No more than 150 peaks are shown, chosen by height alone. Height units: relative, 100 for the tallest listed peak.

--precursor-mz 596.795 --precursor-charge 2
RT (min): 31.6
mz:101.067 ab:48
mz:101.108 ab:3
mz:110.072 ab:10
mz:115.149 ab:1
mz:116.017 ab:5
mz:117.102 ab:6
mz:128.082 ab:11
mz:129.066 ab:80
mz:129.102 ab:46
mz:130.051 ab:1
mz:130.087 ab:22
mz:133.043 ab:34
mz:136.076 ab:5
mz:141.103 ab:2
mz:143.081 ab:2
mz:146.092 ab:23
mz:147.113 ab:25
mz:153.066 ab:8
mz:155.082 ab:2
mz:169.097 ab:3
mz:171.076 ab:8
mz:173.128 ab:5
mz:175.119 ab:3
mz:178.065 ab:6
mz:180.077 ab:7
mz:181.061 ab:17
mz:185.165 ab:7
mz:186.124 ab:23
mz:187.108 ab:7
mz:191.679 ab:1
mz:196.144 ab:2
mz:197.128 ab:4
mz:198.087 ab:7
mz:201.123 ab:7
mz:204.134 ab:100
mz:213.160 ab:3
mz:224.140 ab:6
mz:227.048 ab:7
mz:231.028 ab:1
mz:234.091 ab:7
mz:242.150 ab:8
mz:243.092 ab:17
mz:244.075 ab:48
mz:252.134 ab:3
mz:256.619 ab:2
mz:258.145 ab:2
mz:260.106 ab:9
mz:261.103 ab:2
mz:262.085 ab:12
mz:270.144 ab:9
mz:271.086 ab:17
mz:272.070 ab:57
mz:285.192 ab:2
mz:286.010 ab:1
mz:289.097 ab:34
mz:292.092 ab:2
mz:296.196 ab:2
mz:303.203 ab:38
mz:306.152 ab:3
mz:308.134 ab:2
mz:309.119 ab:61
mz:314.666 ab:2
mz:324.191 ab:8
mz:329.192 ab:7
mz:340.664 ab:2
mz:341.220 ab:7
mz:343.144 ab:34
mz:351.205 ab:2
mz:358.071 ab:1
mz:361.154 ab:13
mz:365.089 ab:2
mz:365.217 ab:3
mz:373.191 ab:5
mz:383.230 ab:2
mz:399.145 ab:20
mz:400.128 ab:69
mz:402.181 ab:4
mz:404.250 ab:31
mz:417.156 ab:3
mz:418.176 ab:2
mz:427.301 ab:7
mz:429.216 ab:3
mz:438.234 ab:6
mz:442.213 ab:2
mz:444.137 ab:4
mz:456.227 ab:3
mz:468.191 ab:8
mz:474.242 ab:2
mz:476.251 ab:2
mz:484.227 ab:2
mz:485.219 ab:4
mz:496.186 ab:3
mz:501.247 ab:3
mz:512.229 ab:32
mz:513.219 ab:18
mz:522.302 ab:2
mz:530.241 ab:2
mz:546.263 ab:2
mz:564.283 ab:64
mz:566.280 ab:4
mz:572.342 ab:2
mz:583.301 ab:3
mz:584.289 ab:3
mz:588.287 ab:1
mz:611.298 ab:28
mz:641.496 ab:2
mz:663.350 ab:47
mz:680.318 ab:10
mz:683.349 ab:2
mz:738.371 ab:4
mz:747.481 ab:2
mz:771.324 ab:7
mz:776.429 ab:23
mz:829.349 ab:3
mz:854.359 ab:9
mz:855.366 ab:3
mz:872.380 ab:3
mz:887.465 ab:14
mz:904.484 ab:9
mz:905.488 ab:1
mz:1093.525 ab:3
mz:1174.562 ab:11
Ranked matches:
1) QC(cam)QLVC(cam)TVGK (confidence 99%)
Modified residues: carbamidomethylation on C2 and carbamidomethylation on C6 | Molecular formula: C48H85N15O16S2 | Calculated monoisotopic mass: 1191.5740 Da | Intensity explained: 63% | Bond coverage: 8 of 9 | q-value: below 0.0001 | Protein: NADPH-dependent glutamate synthase (sudA, A0A0B7GTF1) | Neutral mass: 1191.575 Da | Order not fixed by the main ion series: Q1-C2
Peak identities:
- Imm-K, 101.108
- y1-H2O, 129.102
- y1-NH3, 130.087
- Imm-C(cam), 133.043
- y1, 147.113
- internal TV-CO, 173.128
- internal LV-CO, 185.165
- y2-H2O, 186.124
- y2-NH3, 187.108
- internal TV, 201.123
- y2, 204.134
- internal LV, 213.160
- internal C(cam)T-CO, 234.091
- internal QL, 242.150
- internal C(cam)T-H2O, 244.075
- internal TVG, 258.145
- internal VC(cam), 260.106
- a2, 261.103
- internal C(cam)T, 262.085
- b2-H2O, 271.086
- b2-NH3, 272.070
- y3-H2O, 285.192
- b2, 289.097
- y3, 303.203
- internal QLV, 341.220
- internal VC(cam)T-H2O, 343.144
- internal VC(cam)T, 361.154
- internal LVC(cam), 373.191
- b3-H2O, 399.145
- b3-NH3, 400.128
- internal C(cam)QL, 402.181
- y4, 404.250
- b3, 417.156
- internal C(cam)TVG, 418.176
- internal LVC(cam)T, 474.242
- internal C(cam)QLV, 501.247
- b4-H2O, 512.229
- b4, 530.241
- y5, 564.283
- precursor-NH3++, 588.287
- b5-H2O, 611.298
- y6, 663.350
- b6-H2O, 771.324
- y7, 776.429
- b7-H2O, 872.380
- y8-NH3, 887.465

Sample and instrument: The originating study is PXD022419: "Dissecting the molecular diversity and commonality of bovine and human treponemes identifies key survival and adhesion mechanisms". Sample conditions: material: cell pellet. Cleavage enzyme: trypsin. Analysis was carried out on Q Exactive.